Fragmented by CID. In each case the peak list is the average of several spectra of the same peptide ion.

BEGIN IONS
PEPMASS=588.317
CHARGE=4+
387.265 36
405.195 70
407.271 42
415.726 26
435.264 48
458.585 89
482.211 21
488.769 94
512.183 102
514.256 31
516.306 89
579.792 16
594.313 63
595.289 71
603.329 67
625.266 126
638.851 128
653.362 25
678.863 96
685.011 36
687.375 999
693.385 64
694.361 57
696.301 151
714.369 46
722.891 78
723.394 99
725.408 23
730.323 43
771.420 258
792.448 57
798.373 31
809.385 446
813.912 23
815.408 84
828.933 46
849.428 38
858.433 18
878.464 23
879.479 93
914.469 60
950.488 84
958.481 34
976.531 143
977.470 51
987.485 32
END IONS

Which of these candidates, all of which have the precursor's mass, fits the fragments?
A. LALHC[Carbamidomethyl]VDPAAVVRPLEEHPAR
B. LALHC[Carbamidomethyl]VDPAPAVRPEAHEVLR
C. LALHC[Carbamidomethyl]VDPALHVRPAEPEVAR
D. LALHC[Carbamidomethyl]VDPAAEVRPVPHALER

B
b and y ions matched to peaks: 14 for A, 22 for B, 14 for C and 14 for D.

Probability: 99%
Annotation: 387.265 y3, 405.195 b7^2+, 407.271 a4, 435.264 b4, 458.585 y12^3+, 482.211 ALHC[Carbamidomethyl] internal, 512.183 HC[Carbamidomethyl]VD internal, 516.306 y4, 595.289 b5, 603.329 y10^2+, 638.851 y11^2+, 653.362 y5, 678.863 y12-NH3^2+, 685.011 y18^3+, 687.375 y12^2+, 694.361 b6, 722.891 y13^2+, 723.394 y13^2+ iso1, 771.420 y14^2+, 809.385 b7, 813.912 b15^2+, 828.933 y15^2+, 849.428 b16^2+, 878.464 y16^2+, 950.488 y8, 958.481 y17^2+, 977.470 b9